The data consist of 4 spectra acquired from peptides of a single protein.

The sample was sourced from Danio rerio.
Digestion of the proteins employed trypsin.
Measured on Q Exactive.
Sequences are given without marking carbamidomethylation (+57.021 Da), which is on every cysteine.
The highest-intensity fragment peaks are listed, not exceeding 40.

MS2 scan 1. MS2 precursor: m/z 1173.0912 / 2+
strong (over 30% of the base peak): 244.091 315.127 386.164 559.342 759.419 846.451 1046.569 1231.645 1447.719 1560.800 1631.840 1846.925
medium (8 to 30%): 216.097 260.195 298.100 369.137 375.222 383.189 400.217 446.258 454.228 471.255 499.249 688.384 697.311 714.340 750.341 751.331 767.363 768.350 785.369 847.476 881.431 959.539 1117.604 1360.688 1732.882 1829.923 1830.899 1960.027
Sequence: NEAALNTALSENASLSAELADLK
Confidence in the match: 99%
Lower-ranked matches: none
Interpreted peaks: b3 315.127; b4 386.164; y14 1447.719; b2 244.091; y8 846.451; y15 1560.800; y16 1631.840; y10 1046.569; y12 1231.645; y5 559.342; y18 1846.925; y7 759.419; y13 1360.688; y2 260.195; b8-17 768.350; y17 1732.882; y6 688.384; y11 1117.604; a2 216.097; b5 499.249; y9 959.539; y4 446.258; b4-17 369.137; b7-17 697.311; y19 1960.027; y3 375.222; b8 785.369; b8-18 767.363; b7 714.340; a5 471.255; b3-17 298.100; b9-17 881.431; int ALNT 400.217

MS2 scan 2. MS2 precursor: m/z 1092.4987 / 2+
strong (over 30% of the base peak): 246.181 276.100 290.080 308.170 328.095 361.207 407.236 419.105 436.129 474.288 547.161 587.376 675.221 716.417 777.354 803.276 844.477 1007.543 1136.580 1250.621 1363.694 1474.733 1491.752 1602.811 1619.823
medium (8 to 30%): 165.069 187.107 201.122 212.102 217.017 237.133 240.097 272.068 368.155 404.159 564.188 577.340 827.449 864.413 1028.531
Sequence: ECM(ox)QQQLNEYQELLDVK
Confidence in the match: 99%
Lower-ranked matches: none
Interpreted peaks: y10 1250.621; y3 361.207; y2 246.181; b3-18 419.105; y5 587.376; int M(ox)Q 276.100; y8 1007.543; b4-18 547.161; b5-18 675.221; y4 474.288; y6 716.417; int CM(ox)Q 436.129; y12 1491.752; y12-17 1474.733; b2 290.080; y13-17 1602.811; y7 844.477; y13 1619.823; y9 1136.580; b6-18 803.276; y7-17 827.449; int CM(ox)QQ 564.188; b2-18 272.068; int M(ox)QQ 404.159

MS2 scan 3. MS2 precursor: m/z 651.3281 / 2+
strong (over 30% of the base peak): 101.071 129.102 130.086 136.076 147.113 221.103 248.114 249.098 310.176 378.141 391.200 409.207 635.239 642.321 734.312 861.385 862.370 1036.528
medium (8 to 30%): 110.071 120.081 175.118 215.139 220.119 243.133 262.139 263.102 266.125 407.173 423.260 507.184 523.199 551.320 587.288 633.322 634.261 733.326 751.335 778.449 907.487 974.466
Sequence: QHEEQVQIYK
Confidence in the match: 99%
Lower-ranked matches: none
Interpreted peaks: b2-17 249.098; y1-18 129.102; y1 147.113; y2 310.176; precursor-18^2 642.321; imm(Y) 136.076; b7-17 862.370; y1-17 130.086; b7-18 861.385; b5-17 635.239; y8 1036.528; b2-18 248.114; b6-17 734.312; b3-17 378.141; a1 101.071; y3 423.260; imm(H) 110.071; y7 907.487; b8-18 974.466; b4-17 507.184; b6 751.335; b6-18 733.326; y4 551.320; b2 266.125; b5-18 634.261; y6 778.449

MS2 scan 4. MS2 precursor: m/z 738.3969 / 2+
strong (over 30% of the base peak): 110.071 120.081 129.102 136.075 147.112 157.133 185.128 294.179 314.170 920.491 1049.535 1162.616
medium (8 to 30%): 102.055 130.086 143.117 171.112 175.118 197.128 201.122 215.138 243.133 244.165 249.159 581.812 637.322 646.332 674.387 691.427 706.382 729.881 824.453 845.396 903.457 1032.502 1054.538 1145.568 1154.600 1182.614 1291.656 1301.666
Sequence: ALELENDRLQFK
Confidence in the match: 99%
Lower-ranked matches: none
Interpreted peaks: a2 157.133; b2 185.128; y1-18 129.102; y8 1049.535; imm(F) 120.081; b3 314.170; y1 147.112; y7 920.491; y9 1162.616; y2 294.179; y10 1291.656; y1-17 130.086; b10 1182.614; y10^2 646.332; int LE-28 215.138; y9^2 581.812; int LE 243.133; imm(E) 102.055; y5 691.427; precursor-17^2 729.881; y7-17 903.457; y8-17 1032.502; b9 1054.538; y10-18^2 637.322

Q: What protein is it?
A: Lamin-B2 (lmnb2, B3DFN3).

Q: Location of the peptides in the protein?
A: ALELENDRLQFK (46-57), NEAALNTALSENASLSAELADLK (139-161), QHEEQVQIYK (246-255), ECMQQQLNEYQELLDVK (345-361).

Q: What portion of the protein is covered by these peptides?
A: 62 of 583 amino acid residues (11%).